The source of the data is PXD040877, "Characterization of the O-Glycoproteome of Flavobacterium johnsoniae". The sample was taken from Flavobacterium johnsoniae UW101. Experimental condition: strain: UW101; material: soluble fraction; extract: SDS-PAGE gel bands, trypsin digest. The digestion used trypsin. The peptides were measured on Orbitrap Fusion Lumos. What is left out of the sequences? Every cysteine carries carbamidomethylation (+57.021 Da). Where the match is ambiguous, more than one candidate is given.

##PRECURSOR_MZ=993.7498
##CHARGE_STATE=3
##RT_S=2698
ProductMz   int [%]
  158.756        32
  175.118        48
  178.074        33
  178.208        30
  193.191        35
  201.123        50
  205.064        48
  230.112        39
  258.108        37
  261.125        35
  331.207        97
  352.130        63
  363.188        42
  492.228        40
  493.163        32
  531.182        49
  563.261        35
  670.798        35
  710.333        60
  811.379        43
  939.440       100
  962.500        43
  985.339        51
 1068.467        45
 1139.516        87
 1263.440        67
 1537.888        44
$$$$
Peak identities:
y3+ 363.19
y4+ 492.23
y5+ 563.26
y6+ 710.33
y7+ 811.38
y9+ 939.44
y10+ 1068.47
y11+ 1139.52
b2+ 205.06
b3+ 352.13
int(GAT) 230.11
int(AEG) 258.11
int(HDYD) 531.18
Candidates:
  M(ox)GFDYFCFHDYDLIAEGATFAESEK	fairly confident
Elemental formula: C135H183N29O44S2; Calculated monoisotopic mass: 2978.2415 Da; Mass error: -4.7 ppm; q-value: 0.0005; Protein: Xylose isomerase (xylA, A5FID3); Protein positions: 98-122; Protein's organism: Flavobacterium johnsoniae